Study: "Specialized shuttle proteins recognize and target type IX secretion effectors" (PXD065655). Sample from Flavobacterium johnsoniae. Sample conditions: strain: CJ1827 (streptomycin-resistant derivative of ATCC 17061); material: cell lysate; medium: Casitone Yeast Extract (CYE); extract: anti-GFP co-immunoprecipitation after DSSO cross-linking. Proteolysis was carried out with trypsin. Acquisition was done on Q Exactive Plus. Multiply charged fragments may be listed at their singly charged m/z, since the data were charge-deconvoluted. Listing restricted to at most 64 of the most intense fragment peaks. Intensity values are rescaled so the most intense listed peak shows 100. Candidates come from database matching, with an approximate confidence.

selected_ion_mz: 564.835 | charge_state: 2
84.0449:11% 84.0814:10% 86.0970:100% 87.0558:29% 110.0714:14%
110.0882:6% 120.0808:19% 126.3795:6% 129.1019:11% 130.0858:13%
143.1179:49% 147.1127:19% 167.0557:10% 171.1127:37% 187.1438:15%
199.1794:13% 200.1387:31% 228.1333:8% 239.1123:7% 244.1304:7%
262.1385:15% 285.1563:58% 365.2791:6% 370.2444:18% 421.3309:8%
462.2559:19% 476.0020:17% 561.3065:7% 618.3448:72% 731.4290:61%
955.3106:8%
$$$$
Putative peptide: GLNIIGVSLDK - secure, 99%
Intensity explained: 77%
Bond coverage: 7 of 10
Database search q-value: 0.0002
Observed mass: 1127.655 Da
Order taken from the database: G1-L2, G6-V7, S8-L9
Peak identities: 84.08 [Imm-K-NH3], 86.10 [Imm-L/I], 87.06 [Imm-N], 129.10 [y_1-H2O], 130.09 [y_1-NH3], 143.12 [a_2], 147.11 [y_1], 171.11 [b_2], 200.14 [int. LN-CO], 228.13 [int. LN], 244.13 [y_2-H2O], 262.14 [y_2], 285.16 [b_3], 462.26 [y_4], 618.34 [y_6], 731.43 [y_7]